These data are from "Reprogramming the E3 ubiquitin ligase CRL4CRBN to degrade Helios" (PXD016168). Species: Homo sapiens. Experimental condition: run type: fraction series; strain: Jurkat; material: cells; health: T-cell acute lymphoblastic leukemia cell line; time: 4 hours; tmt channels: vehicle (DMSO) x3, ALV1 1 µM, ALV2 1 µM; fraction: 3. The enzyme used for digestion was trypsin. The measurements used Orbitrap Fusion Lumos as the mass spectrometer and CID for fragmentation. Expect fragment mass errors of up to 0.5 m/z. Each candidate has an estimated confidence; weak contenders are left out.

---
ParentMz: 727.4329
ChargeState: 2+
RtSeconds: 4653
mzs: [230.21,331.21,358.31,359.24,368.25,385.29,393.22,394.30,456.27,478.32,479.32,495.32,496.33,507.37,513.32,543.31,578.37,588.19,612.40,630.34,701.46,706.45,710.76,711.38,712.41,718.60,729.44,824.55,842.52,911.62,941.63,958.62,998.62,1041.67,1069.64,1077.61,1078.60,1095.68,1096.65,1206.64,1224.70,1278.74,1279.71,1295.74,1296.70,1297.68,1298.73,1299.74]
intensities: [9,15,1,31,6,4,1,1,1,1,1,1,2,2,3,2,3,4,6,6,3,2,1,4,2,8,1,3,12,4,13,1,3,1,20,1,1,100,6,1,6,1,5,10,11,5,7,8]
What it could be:
- [TMT6plex]-EPSSVLVQPLR [0.99]
Calculated monoisotopic mass: 1452.8503 Da | Error: +0.6 ppm | Share of listed intensity explained: 73% | Cleavages seen: 9 of 10 | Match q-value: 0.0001 | Taxon: Homo sapiens | Residues whose order the peaks leave open: P9-L10
Labelled peaks: [(331.21, "a1+"), (359.24, "b1+"), (368.25, "y3-NH3+"), (385.29, "y3+"), (456.27, "b2+"), (495.32, "y4-H2O+"), (496.33, "y4-NH3+"), (513.32, "y4+"), (543.31, "b3+"), (630.34, "b4+"), (701.46, "a5+"), (711.38, "b5-H2O+"), (718.60, "precursor-H2O++"), (729.44, "b5+"), (842.52, "b6+"), (911.62, "y8+"), (941.63, "b7+"), (998.62, "y9+"), (1069.64, "b8+"), (1095.68, "y10+"), (1096.65, "y10+ 13C"), (1279.71, "b10+")]